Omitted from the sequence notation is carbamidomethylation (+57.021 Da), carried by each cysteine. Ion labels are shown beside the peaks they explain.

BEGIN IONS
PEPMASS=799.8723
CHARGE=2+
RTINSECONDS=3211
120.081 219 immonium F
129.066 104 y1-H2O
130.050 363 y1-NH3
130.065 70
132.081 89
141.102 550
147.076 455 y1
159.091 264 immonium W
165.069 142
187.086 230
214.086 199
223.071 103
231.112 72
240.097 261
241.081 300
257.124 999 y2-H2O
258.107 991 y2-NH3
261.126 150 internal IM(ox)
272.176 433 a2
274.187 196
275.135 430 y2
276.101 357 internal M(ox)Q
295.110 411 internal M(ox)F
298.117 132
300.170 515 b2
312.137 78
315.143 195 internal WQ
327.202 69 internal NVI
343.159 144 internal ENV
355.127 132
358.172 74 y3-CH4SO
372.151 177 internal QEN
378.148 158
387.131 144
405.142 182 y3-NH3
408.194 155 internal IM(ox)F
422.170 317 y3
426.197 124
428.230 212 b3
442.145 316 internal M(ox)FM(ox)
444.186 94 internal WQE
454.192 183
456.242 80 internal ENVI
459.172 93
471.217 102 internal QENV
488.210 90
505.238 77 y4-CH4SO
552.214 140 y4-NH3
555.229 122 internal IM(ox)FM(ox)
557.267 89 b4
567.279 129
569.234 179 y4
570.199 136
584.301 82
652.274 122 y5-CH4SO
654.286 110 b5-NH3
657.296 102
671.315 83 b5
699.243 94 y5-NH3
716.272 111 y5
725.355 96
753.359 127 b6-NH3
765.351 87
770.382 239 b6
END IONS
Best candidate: LWQENVIM(ox)FM(ox)QQ (0.99)
Modified residues: oxidation on M8 and oxidation on M10; Mass error: +2.0 ppm; Cleavages seen: 10 of 11; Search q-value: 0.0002

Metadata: Proteolysis was carried out with trypsin. Setup: Q Exactive, HCD.